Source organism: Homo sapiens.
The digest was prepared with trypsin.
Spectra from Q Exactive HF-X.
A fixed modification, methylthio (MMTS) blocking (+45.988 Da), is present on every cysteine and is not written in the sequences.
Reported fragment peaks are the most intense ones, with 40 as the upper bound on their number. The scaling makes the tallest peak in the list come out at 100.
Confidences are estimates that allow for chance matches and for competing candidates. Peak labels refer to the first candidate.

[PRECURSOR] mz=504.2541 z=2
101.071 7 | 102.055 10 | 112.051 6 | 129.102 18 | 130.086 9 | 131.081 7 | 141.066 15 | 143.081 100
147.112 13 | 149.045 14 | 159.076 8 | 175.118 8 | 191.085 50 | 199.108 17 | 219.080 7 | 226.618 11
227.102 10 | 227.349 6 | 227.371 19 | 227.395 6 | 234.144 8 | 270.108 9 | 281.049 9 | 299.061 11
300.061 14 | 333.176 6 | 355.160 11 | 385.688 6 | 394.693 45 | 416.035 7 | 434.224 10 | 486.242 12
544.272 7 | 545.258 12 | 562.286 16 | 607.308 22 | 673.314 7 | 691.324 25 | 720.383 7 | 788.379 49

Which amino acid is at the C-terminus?
The residue is lysine (K).

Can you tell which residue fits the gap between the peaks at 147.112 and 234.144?
A gap of 87.032 fits serine (S), residue mass 87.032.

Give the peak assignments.
147.112 y1+ +K, 234.144 y2+ +S, 607.308 y7+, 720.383 y8+ +I, 159.076 b2+ +GT, 129.102 y1-H2O+, 130.086 y1-NH3+, 141.066 b2-H2O+, 270.108 b3-H2O+, 131.081 a2+, 102.055 immonium E

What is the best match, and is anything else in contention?
GTEISSGAASK
Confidence in the match: 95%
Competing matches: none in contention